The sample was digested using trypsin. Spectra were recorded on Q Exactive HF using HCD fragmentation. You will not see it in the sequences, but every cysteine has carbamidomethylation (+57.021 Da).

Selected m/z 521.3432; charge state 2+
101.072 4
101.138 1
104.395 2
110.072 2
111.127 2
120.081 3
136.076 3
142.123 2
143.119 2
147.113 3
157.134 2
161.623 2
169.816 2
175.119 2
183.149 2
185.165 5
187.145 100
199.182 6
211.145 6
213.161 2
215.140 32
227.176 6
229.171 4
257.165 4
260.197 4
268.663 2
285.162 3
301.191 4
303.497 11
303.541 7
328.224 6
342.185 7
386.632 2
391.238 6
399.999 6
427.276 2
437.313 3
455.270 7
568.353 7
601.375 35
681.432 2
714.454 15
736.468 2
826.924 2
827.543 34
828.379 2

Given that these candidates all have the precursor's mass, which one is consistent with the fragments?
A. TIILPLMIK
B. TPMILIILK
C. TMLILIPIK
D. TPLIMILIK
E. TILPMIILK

A.

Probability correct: 0.99
What each peak is: y1 at 147.113, LP-CO internal at 183.149, a2 at 187.145, II-CO internal at 199.182, LP internal at 211.145, b2 at 215.140, II internal at 227.176, y2 at 260.197, y5(2+) at 301.191, b3 at 328.224, PLM internal at 342.185, y3 at 391.238, IILP internal at 437.313, LPLM internal at 455.270, y5 at 601.375, y6 at 714.454, y7 at 827.543